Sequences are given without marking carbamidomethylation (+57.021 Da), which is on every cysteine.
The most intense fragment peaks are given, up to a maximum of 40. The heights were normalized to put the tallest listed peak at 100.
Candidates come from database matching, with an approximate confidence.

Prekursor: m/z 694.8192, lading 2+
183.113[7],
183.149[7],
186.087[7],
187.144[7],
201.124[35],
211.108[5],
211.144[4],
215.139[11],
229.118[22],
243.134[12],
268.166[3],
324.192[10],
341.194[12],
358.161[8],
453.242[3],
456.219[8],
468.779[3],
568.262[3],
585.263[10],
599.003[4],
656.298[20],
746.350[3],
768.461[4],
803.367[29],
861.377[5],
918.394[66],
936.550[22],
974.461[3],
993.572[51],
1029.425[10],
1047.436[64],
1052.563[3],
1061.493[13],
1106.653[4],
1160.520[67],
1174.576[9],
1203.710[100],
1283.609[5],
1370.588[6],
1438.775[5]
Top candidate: EVLEDFAEDGEK[Label:13C(6)15N(2)], confident
Modified residues: a heavy SILAC label on K12 | Formula: C53[13C]6H89N11[15N]2O25 | Calculated mass: 1387.6235 Da | Precursor mass error: +0.3 ppm | Observed mass: 1387.624 Da | Order taken from the database: E1-V2, G10-K12
Labelled peaks: a2 = 201.12 | b2-H2O = 211.11 | internal-LE-CO = 215.14 | b2 = 229.12 | internal-LE = 243.13 | b3-H2O = 324.19 | y3 = 341.19 | internal-LED = 358.16 | y4 = 456.22 | b5-H2O = 568.26 | y5 = 585.26 | y6 = 656.30 | y7 = 803.37 | y8 = 918.39 | y9-H2O = 1029.43 | y9 = 1047.44 | y10 = 1160.52

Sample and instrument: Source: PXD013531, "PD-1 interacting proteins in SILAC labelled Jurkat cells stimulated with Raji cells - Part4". The sample originates from Homo sapiens. The digestion used trypsin. Which instrument? Orbitrap Fusion Lumos. Multiply charged fragments may be listed at their singly charged m/z, since the data were charge-deconvoluted.